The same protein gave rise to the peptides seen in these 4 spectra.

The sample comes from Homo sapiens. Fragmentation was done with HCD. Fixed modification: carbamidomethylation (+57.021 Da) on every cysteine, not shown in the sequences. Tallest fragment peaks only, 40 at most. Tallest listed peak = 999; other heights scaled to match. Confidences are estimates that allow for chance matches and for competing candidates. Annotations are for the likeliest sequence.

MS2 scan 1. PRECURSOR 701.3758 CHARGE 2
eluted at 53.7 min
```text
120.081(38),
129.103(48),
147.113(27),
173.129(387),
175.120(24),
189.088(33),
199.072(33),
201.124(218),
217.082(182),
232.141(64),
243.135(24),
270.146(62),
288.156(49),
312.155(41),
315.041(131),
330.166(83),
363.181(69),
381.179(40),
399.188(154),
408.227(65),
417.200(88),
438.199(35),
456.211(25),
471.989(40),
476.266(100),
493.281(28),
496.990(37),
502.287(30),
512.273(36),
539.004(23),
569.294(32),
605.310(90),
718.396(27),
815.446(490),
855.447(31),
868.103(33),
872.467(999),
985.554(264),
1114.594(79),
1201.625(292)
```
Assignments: 175.120 (y1 +R) | 232.141 (y2 +G) | 363.181 (y3 +M) | 476.266 (y4 +L) | 605.310 (y5 +E) | 718.396 (y6 +L) | 815.446 (y7 +P) | 408.227 (y7++) | 872.467 (y8 +G) | 985.554 (y9 +L) | 493.281 (y9++) | 1114.594 (y10 +E) | 1201.625 (y11 +S) | 201.124 (b2 +SI) | 288.156 (b3 +S) | 417.200 (b4 +E) | 855.447 (y8-NH3) | 270.146 (b3-H2O) | 399.188 (b4-H2O) | 512.273 (b5-H2O) | 569.294 (b6-H2O) | 173.129 (a2) | 189.088 (internal-SE-CO) | 199.072 (internal-SE-H2O) | 217.082 (internal-SE) | 243.135 (internal-EL) | 312.155 (internal-ISE-H2O) | 330.166 (internal-ISE)
Sequence: SISELGPLELMGR (prob. 99%)

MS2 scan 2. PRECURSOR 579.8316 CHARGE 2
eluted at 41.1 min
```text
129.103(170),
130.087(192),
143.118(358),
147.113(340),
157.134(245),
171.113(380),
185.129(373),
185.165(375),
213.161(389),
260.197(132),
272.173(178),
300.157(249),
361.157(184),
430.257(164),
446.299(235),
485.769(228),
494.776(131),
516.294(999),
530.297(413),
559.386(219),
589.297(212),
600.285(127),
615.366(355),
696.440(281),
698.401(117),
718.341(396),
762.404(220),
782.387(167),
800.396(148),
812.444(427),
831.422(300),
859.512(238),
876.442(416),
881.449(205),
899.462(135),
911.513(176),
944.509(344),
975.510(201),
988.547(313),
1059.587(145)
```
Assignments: 147.113 (y1 +K) | 260.197 (y2 +I) | 446.299 (y4 +SV) | 559.386 (y5 +L) | 696.440 (y6 +H) | 859.512 (y7 +Y) | 430.257 (y7++) | 988.547 (y8 +E) | 494.776 (y8++) | 1059.587 (y9 +A) | 530.297 (y9++) | 171.113 (b2 +VA) | 300.157 (b3 +E) | 600.285 (b5 +YH) | 800.396 (b7 +LS) | 899.462 (b8 +V) | 129.103 (y1-H2O) | 130.087 (y1-NH3) | 485.769 (y8-H2O++) | 782.387 (b7-H2O) | 881.449 (b8-H2O) | 143.118 (a2) | 185.165 (internal-VI-CO) | 213.161 (internal-VI)
Sequence: VAEYHLSVIK (prob. 99%)

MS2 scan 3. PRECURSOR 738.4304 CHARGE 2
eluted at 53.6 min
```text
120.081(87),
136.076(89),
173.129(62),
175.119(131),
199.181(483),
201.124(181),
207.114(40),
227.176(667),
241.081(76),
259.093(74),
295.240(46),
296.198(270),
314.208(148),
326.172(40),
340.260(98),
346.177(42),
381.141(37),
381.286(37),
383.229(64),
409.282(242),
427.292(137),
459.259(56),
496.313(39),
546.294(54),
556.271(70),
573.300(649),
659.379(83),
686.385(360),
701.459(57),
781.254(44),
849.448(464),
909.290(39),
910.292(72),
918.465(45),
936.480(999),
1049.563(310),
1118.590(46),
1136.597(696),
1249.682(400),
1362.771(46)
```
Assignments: 175.119 (y1 +R) | 573.300 (y5) | 686.385 (y6 +L) | 849.448 (y7 +Y) | 936.480 (y8 +S) | 1049.563 (y9 +L) | 1136.597 (y10 +S) | 1249.682 (y11 +L) | 1362.771 (y12 +L) | 227.176 (b2 +IL) | 340.260 (b3 +L) | 427.292 (b4 +S) | 556.271 (y5-NH3) | 918.465 (y8-H2O) | 1118.590 (y10-H2O) | 409.282 (b4-H2O) | 199.181 (a2) | 173.129 (internal-LS-CO) | 201.124 (internal-LS) | 296.198 (internal-LLS-H2O) | 314.208 (internal-LLS) | 383.229 (internal-LPTA) | 136.076 (imm Y)
Sequence: ILLSLSYLPTAER (prob. 99%)

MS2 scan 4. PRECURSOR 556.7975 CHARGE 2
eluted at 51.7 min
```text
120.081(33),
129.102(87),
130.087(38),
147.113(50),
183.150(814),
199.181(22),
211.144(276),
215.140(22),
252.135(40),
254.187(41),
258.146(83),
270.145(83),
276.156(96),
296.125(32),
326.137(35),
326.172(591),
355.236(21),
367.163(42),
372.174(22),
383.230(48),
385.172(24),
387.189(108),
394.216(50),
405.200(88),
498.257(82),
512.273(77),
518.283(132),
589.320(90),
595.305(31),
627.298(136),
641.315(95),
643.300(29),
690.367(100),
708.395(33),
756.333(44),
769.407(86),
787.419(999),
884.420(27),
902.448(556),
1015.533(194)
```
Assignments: 147.113 (y1 +K) | 276.156 (y2 +E) | 405.200 (y3 +E) | 518.283 (y4 +L) | 589.320 (y5 +A) | 690.367 (y6 +T) | 787.419 (y7 +P) | 394.216 (y7++) | 902.448 (y8 +D) | 1015.533 (y9 +L) | 211.144 (b2 +PL) | 326.172 (b3 +D) | 595.305 (b6 +PTA) | 708.395 (b7 +L) | 129.102 (y1-H2O) | 130.087 (y1-NH3) | 258.146 (y2-H2O) | 387.189 (y3-H2O) | 769.407 (y7-H2O) | 183.150 (a2) | 252.135 (internal-PTA-H2O) | 270.145 (internal-PTA) | 372.174 (internal-LEE) | 383.230 (internal-PTAL) | 385.172 (internal-DPTA) | 512.273 (internal-PTALE) | 641.315 (internal-PTALEE)
Sequence: PLDPTALEEK (prob. 99%)

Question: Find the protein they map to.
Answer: Synaptotagmin-12 (SYT12, Q8IV01).

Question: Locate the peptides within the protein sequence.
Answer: VAEYHLSVIK (5-14), SISELGPLELMGR (106-118), PLDPTALEEK (224-233), ILLSLSYLPTAER (287-299).

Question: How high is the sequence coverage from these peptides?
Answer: They cover 46 of 421 residues (11%).